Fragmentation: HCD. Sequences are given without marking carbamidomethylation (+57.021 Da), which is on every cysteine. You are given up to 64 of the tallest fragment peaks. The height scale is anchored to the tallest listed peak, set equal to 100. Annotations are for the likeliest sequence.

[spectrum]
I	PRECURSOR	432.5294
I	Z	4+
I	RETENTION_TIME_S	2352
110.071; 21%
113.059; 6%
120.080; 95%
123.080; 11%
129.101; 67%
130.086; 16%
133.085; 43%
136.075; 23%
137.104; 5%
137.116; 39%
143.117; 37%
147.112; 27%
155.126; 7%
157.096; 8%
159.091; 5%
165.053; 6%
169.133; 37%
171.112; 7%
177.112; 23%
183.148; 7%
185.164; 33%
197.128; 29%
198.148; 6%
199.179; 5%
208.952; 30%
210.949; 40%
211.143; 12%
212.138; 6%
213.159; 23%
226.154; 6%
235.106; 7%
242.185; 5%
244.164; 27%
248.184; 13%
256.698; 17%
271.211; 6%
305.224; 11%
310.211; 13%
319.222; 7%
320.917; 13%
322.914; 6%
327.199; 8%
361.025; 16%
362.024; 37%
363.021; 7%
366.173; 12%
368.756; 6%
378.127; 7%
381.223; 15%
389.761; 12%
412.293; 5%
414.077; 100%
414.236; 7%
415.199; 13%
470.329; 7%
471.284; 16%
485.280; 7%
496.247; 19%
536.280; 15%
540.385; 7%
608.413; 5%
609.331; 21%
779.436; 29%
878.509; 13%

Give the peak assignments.
147.112 y1 +K, 244.164 y2 +P, 381.223 y3 +H, 496.247 y4 +D, 609.331 y5 +L, 779.436 y7 +GL, 878.509 y8 +V, 242.185 b2 +KL, 540.385 b5 +KGI, 319.222 b6(2+) +P, 368.756 b7(2+) +V, 129.101 y1-H2O, 130.086 y1-NH3, 226.154 y2-H2O, 110.071 H immonium

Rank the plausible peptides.
- KLKGIPVLVGLLDHPK 99%